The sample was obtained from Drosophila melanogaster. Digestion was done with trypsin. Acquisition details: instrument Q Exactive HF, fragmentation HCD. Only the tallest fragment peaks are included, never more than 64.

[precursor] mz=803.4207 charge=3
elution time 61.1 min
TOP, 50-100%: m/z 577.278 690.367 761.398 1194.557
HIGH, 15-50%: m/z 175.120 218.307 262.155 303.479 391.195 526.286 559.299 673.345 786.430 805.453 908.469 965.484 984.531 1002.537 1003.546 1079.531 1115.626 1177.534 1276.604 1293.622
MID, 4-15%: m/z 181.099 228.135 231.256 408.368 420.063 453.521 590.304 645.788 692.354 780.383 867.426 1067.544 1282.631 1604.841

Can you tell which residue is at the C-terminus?
It is arginine (R).

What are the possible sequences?
1. INPQHTIPTLVDNGFALWESR | 90%
2. LNPQHTIPTLVDNGFAIWESR | 5%

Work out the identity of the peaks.
175.120,y1
262.155,y2
391.195,y3
577.278,y4
690.367,y5
761.398,y6
908.469,y7
965.484,y8
1079.531,y9
1194.557,y10
1293.622,y11
228.135,b2
590.304,b5
1002.537,b9
1115.626,b10
1177.534,y10-NH3
1276.604,y11-NH3
673.345,b6-H2O
786.430,b7-H2O
984.531,b9-H2O
526.286,internal-PTLVD
1003.546,b9 isotope

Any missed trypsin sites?
Missed sites: 0.

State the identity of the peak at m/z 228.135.
The ion observed at m/z 228.135 is b2. It represents the first 2 residues (IN), charge 1+.